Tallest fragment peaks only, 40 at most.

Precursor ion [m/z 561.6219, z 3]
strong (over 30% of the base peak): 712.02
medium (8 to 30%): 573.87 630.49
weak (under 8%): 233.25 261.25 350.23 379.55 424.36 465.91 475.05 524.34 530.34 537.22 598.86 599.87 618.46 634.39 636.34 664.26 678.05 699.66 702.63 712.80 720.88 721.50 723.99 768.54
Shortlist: {"FLYLSELQDRNER": "99%"}
Modified residues: none | Formula: C74H115N21O24 | Error: +0.9 ppm | Explained intensity: 78% | Cleavages seen: 5 of 12 | Protein: Malic enzyme (BEMITA_LOCUS8305, A0A9P0C904) | Location: 118-130 | Species: Bemisia tabaci
Explained peaks: y11(2+) = 712.02, y10(2+) = 630.49, y9(2+) = 573.87, a2 = 233.25, b2 = 261.25, b3 = 424.36, y12(2+) = 768.54, y8(2+) = 530.34

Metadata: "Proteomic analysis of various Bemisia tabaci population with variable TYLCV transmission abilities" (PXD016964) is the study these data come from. Sample organism: Bemisia tabaci. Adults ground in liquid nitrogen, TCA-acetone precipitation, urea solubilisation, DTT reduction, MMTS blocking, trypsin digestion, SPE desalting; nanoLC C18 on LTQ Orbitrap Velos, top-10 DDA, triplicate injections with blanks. Sample conditions: material: whole adult insects; medium: cotton seedlings. enzyme=trypsin. The spectra were recorded on LTQ Orbitrap Velos. Low-resolution MS/MS; allow 0.5 m/z on fragment masses.